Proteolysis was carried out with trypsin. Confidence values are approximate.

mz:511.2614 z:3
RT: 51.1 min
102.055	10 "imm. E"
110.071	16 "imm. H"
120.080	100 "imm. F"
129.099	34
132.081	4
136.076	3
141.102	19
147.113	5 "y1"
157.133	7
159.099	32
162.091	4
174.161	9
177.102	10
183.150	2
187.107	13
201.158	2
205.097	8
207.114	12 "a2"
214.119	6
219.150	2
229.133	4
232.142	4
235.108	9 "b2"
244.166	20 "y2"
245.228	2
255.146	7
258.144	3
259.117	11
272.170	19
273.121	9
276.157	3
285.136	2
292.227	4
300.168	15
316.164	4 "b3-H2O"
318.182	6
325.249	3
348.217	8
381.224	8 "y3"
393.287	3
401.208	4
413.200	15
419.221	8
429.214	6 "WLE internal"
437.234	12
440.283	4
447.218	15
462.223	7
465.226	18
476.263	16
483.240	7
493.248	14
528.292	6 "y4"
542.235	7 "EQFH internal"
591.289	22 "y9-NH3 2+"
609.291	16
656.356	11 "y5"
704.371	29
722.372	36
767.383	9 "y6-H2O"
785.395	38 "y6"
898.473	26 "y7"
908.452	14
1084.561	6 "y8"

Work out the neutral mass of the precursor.
Neutral mass = 3 × (m/z − 1.00728) = 1530.762 Da.

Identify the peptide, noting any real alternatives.
  FSVNWLEQFHPK | 0.99

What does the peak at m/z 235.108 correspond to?
It is b2 at m/z 235.108: the first 2 residues (FS), charge 1+.

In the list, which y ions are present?
y1, y2, y3, y4, y5, y6, y7 and y8.